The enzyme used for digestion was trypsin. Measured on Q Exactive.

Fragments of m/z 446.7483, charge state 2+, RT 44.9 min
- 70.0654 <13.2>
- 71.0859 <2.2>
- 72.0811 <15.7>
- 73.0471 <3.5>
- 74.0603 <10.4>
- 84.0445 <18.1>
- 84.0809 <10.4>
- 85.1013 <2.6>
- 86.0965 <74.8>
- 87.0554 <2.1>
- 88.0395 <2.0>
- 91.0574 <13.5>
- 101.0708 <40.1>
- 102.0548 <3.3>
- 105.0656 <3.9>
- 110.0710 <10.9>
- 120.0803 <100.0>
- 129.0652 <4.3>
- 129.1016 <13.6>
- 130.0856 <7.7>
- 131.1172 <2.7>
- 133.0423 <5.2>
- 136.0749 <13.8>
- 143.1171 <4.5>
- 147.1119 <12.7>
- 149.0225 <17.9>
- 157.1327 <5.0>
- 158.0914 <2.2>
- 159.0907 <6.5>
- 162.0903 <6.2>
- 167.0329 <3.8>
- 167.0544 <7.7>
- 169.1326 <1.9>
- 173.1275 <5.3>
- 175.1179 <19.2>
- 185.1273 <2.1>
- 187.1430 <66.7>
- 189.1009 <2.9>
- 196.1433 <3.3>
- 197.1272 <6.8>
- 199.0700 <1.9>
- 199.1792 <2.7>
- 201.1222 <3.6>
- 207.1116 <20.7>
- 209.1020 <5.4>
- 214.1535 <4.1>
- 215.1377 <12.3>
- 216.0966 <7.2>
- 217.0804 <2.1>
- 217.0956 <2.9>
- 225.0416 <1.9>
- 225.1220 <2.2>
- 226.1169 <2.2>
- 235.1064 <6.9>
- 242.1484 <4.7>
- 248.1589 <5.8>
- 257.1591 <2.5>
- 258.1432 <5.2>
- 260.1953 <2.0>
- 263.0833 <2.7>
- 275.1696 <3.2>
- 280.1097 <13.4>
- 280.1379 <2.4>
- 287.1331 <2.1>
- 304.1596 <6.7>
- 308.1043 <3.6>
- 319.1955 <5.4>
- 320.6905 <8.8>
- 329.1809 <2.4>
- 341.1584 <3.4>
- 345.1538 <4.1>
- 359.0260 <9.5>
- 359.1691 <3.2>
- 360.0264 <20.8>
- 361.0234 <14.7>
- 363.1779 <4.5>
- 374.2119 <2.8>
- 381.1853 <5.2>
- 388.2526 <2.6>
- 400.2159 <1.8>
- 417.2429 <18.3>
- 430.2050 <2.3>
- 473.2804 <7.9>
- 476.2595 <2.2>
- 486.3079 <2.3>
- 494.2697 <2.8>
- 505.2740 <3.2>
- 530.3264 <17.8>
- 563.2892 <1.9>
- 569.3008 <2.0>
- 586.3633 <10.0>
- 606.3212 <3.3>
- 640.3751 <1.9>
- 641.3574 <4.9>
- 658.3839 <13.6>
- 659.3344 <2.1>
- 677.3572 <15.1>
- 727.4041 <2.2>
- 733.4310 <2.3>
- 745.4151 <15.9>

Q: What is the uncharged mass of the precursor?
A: 891.482 Da [(m/z − 1.00728) × 2].

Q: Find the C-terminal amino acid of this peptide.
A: Arginine (R)

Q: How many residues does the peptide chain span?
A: Number of residues: 7.

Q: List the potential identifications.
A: FSQILER - secure, 99%

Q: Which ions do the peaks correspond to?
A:
175.1179,y1
304.1596,y2
417.2429,y3
530.3264,y4
658.3839,y5
745.4151,y6
235.1064,b2
158.0914,y1-NH3
287.1331,y2-NH3
400.2159,y3-NH3
640.3751,y5-H2O
641.3574,y5-NH3
320.6905,y5-H2O++
727.4041,y6-H2O
217.0956,b2-H2O
345.1538,b3-H2O
207.1116,a2
329.1809,internal SQI
84.0445,imm. E-H2O
86.0965,imm. L/I
101.0708,imm. Q
102.0548,imm. E
120.0803,imm. F

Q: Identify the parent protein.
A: Isocitrate dehydrogenase [NADP] (IDH2, A0A671XGY4), residues 394 to 400.

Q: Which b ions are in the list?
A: b2.